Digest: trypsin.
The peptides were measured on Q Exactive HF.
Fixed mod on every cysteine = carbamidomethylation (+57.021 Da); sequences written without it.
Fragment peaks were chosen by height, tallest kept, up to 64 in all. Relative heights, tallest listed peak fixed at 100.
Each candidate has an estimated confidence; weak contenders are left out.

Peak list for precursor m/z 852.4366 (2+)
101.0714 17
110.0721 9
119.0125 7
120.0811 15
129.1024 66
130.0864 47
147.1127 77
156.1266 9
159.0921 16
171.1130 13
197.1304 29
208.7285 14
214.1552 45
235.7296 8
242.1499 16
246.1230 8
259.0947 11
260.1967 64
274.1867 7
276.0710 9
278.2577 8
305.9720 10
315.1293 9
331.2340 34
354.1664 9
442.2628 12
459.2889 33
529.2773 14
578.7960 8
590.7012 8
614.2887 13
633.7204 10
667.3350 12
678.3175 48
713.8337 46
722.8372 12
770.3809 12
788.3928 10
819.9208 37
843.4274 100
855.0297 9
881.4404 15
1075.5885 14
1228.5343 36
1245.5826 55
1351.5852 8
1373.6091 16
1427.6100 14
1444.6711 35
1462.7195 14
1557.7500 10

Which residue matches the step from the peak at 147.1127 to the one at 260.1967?
Taking the difference yields 113.0840, in agreement with leucine or isoleucine (L/I), residue mass 113.0841.

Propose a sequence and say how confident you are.
QLEEELRTMDQALK (0.99)

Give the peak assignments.
101.0714 [a1]; 129.1024 [y1-H2O]; 130.0864 [y1-NH3]; 147.1127 [y1]; 214.1552 [a2]; 242.1499 [b2]; 260.1967 [y2]; 315.1293 [internal DQA]; 331.2340 [y3]; 354.1664 [b3-NH3]; 442.2628 [y4-NH3]; 459.2889 [y4]; 614.2887 [b10-H2O(2+)]; 667.3350 [y11(2+)]; 678.3175 [b11-H2O(2+)]; 713.8337 [b12-H2O(2+)]; 722.8372 [b12(2+)]; 770.3809 [b13-H2O(2+)]; 788.3928 [y13(2+)]; 843.4274 [precursor-H2O(2+)]; 881.4404 [b7-NH3]; 1075.5885 [y9]; 1228.5343 [b10-NH3]; 1245.5826 [b10]; 1444.6711 [b12]; 1462.7195 [y12]; 1557.7500 [b13]

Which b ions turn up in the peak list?
b2, b10, b12 and b13.